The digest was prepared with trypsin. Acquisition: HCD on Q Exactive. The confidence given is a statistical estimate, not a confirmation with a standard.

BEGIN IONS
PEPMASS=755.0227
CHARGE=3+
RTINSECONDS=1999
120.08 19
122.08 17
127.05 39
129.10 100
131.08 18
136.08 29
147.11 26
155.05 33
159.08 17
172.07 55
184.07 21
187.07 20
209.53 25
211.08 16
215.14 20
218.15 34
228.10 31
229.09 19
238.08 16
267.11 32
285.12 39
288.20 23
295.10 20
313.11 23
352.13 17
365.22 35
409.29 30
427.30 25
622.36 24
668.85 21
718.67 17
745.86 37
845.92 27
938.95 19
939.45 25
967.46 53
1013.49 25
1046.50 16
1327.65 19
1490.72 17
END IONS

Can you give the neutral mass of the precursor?
2262.046 Da, which is the difference m/z − 1.00728 multiplied by 3.

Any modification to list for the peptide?
No.

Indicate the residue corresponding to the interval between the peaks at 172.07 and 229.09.
Observed difference: 57.02. Matching residue: glycine (G). Residue mass: 57.02.

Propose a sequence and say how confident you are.
1) GNGTGGESIYGEKFEDEKFAK (prob. 99%)

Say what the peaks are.
y1 (147.11) | y2 (218.15) | y3 (365.22) | y5 (622.36) | y8 (1013.49) | y11 (1327.65) | y12 (1490.72) | y12^2+ (745.86) | y14^2+ (845.92) | y16^2+ (938.95) | y17^2+ (967.46) | y19^2+ (1046.50) | b2 (172.07) | b3 (229.09) | y1-H2O (129.10) | b2-NH3 (155.05) | b3-H2O (211.08) | b4-NH3 (313.11) | int(GT-CO) (131.08) | int(GT) (159.08) | int(GE) (187.07) | immonium F (120.08) | immonium Y (136.08) | y16^2+ 13C (939.45)

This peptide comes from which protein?
Peptidyl-prolyl cis-trans isomerase (BOX15_Mlig001299g1, A0A267ENP2), residues 75 to 95.

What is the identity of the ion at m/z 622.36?
You are looking at y5 at m/z 622.36, which corresponds to the last 5 residues (EKFAK), charge 1+.

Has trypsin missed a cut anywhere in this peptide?
After K13 and K18; 2 in total.

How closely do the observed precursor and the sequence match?
Theoretical m/z 755.0220; mass error +1.0 ppm.